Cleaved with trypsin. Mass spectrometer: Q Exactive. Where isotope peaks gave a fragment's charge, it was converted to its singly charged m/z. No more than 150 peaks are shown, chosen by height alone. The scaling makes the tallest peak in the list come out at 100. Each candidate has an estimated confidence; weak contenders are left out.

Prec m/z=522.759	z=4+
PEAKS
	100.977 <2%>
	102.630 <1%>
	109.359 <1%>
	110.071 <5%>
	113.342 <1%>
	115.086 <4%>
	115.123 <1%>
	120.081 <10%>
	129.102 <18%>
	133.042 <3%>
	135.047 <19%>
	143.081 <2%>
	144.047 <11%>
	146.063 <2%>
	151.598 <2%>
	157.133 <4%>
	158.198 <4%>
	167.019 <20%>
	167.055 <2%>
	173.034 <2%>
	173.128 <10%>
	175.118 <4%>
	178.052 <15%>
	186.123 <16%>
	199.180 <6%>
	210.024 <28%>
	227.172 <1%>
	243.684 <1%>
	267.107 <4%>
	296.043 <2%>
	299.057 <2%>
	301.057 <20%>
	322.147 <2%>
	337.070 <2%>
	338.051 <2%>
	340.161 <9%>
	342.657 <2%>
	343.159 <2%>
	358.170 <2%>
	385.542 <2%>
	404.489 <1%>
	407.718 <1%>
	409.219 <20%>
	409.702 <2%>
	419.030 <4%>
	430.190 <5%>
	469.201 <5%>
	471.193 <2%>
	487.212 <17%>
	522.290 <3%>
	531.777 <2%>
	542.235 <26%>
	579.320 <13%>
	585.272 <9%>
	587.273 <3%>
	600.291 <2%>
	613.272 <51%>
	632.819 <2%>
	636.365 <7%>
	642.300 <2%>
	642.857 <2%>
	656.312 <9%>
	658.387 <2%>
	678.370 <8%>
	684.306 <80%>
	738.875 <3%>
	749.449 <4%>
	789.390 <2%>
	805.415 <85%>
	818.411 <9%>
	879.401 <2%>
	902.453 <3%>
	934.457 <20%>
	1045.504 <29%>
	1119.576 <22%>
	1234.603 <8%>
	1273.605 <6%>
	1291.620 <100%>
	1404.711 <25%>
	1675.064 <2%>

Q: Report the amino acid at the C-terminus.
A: Arginine, R.

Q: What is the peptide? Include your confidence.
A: HEGFAAALGDGKEPEGIFSR - 99%

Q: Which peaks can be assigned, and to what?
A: 110.071 (imm H) | 115.086 (int AA-28) | 120.081 (imm F) | 143.081 (int AA) | 175.118 (y1) | 186.123 (int GK) | 267.107 (b2) | 342.657 (b7(2+)) | 343.159 (int LGDG) | 358.170 (int GDGK) | 409.219 (y3) | 430.190 (int DGKE) | 471.193 (b4) | 531.777 (y9(2+)) | 542.235 (b5) | 579.320 (y5) | 585.272 (a6) | 613.272 (b6) | 642.300 (b13(2+)) | 656.312 (a7) | 684.306 (b7) | 805.415 (y7) | 902.453 (y18-18(2+)) | 934.457 (y8) | 1119.576 (y10) | 1234.603 (y11) | 1273.605 (y12-18) | 1291.620 (y12) | 1404.711 (y13)

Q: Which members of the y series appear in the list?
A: y1, y3, y5, y7, y8, y9, y10, y11, y12 and y13.

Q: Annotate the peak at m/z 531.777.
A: You are looking at y9(2+) at m/z 531.777, which corresponds to the last 9 residues (KEPEGIFSR), charge 2+.